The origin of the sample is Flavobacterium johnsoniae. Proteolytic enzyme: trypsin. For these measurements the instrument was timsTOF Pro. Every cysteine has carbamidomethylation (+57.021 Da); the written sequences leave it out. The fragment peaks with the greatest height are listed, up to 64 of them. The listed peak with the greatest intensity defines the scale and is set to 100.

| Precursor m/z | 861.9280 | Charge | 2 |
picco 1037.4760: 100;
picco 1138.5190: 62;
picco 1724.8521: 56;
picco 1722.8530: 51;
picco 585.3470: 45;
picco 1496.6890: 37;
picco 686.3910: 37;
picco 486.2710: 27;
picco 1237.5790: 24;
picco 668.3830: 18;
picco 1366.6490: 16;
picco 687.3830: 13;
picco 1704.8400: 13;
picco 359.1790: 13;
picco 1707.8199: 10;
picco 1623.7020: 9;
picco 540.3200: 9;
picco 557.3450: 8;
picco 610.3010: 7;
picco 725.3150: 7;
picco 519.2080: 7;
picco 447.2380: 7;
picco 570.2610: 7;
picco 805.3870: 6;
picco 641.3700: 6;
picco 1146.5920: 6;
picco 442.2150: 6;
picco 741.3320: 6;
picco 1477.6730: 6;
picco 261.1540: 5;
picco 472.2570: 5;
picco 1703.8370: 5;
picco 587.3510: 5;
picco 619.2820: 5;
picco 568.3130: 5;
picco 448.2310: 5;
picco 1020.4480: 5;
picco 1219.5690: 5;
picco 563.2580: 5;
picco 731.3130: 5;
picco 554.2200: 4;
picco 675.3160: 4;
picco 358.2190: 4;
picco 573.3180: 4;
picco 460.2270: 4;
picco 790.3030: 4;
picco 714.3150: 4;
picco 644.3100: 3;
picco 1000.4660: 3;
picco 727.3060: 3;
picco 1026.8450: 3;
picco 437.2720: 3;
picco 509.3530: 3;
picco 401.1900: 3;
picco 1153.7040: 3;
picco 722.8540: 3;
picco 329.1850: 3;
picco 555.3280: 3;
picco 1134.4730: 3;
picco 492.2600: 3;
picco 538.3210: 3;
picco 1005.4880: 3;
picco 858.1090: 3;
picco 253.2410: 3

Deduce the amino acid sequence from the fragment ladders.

A neutral mass of 1721.841 Da follows from the precursor at m/z 861.9280 with charge 2+.

Here is the y series, read from the C-terminus and starting from water plus a proton (19.018):
y2 261.1540: +242.1362 = possibly E + L/I, or K + N (order not shown)
y3 447.2380: +186.0840 = W
y4 610.3010: +163.0630 = Y
y5 725.3150: +115.0140 = D
y 1037.4760: +312.1610 = a gap, not read here
y 1138.5190: +101.0430 = T
y 1237.5790: +99.0600 = V
y 1496.6890: +259.1100 = possibly C(+57.02) + V, or M + Q (order not shown)
MH+ exceeds the last y ion by 226.16, corresponding to tentatively L/I + L/I

Reading the b ions from the N-terminus, with a proton (1.007) as the start:
b 358.2190: +357.2117 = a gap, not read here
b 486.2710: +128.0520 = Q
b 585.3470: +99.0760 = V
b 686.3910: +101.0440 = T

Across the two ladders, b 358.2190 to the complement of y 1496.6890: 131.05 = M

Together the steps give [226.16]MQVT[312.1610]DYW[242.1362], with each open stretch written as its mass.

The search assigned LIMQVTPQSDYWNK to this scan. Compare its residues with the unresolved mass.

226.16 Da is LI, whose residues add up to 226.168.
312.1610 Da is PQS, whose residues add up to 312.143.
242.1362 Da is NK, whose residues add up to 242.138.
The peptide's calculated mass is 1721.845 Da.

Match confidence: 99%
Fragment matches: 261.1540 (y2+) | 447.2380 (y3+) | 610.3010 (y4+) | 725.3150 (y5+) | 1037.4760 (y8+) | 1138.5190 (y9+) | 1237.5790 (y10+) | 1496.6890 (y12+) | 805.3870 (y13++) | 358.2190 (b3+) | 486.2710 (b4+) | 585.3470 (b5+) | 686.3910 (b6+) | 1020.4480 (y8-NH3+) | 1219.5690 (y10-H2O+) | 568.3130 (b5-NH3+) | 668.3830 (b6-H2O+) | 557.3450 (a5+) | 1722.8530 (prec+) | 329.1850 (int(QVT)) | 460.2270 (int(MQVT)) | 472.2570 (int(IMQV))